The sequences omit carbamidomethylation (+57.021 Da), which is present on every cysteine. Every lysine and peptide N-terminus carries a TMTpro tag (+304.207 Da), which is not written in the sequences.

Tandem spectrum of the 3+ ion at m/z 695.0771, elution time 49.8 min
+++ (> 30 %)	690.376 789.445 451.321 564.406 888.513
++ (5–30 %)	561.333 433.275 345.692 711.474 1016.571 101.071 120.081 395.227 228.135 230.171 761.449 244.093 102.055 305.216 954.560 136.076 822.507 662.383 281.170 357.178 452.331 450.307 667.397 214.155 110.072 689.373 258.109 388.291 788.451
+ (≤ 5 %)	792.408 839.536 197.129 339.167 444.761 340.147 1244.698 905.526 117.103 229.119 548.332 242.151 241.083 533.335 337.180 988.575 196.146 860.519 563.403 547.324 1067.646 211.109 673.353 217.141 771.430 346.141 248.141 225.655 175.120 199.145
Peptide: QQEVVQIDQFLK (confidence 99%)
Modifications: only the fixed ones
Elemental formula: C82[13C]14H157N19[15N]4O27
Monoisotopic mass: 2082.1970 Da
Error: +6.0 ppm
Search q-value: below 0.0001
Protein's organism: Mus musculus
Residues the ladder does not order: none
Assigned peaks: b3 at 690.38, b4 at 789.45, y1 at 451.32, y2 at 564.41, b5 at 888.51, b2 at 561.33, b1 at 433.28, y3 at 711.47, b6 at 1016.57, Imm-Q at 101.07, Imm-F at 120.08, int VQ at 228.14, a4 at 761.45, int DQ at 244.09, Imm-E at 102.06, tag ion at 305.22, y5 at 954.56, y4-NH3 at 822.51, a3 at 662.38, int QEV at 357.18, int QI-CO at 214.16, int QE at 258.11, y4 at 839.54, int QEV-H2O at 339.17, int EV at 229.12, int QI at 242.15, a2 at 533.34, a6 at 988.58, a5 at 860.52, y6 at 1067.65, int EV-H2O at 211.11, b3-NH3 at 673.35, b4-H2O at 771.43, int VV at 199.15

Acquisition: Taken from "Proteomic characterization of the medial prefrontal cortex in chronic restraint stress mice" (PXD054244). The sample was taken from Mus musculus. Sample conditions: material: medial prefrontal cortex. Enzymatic digestion was performed using trypsin. Instrument of acquisition: Orbitrap Fusion Lumos.